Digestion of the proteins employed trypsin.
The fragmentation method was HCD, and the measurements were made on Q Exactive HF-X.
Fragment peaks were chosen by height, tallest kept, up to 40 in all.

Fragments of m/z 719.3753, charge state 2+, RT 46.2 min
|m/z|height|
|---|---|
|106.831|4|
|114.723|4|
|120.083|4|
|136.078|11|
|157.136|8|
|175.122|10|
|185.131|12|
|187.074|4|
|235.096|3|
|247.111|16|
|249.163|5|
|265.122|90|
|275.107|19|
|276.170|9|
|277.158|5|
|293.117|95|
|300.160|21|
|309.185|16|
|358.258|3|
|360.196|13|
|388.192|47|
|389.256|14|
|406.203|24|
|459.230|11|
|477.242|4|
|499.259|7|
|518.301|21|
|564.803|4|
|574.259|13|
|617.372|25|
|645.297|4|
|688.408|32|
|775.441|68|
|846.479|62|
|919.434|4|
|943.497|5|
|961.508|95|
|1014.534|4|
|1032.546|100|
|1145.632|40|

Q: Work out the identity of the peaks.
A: y10 (1032.55); y9 (961.51); b2 (293.12); a2 (265.12); y7 (775.44); y8 (846.48); b3-H2O (388.19); y11 (1145.63); y6 (688.41); y5 (617.37); b3 (406.20); internal LAD (300.16); y4 (518.30); b2-H2O (275.11); y3 (389.26); b5-H2O (574.26); internal LA (185.13); Y immonium (136.08); b4-H2O (459.23); y1 (175.12); y2 (276.17); internal LA-CO (157.14); y9-H2O (943.50); internal YL-CO (249.16); internal YL (277.16); y10-H2O (1014.53); y11-NH3++ (564.80); b4 (477.24); b6-H2O (645.30); internal AD (187.07)

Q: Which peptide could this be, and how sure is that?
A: EYLADASAVELTR (prob. 99%)

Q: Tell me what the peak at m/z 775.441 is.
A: At m/z 775.441 the ion is y7, which denotes the last 7 residues (SAVELTR), charge 1+.

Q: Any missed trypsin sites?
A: No site was missed.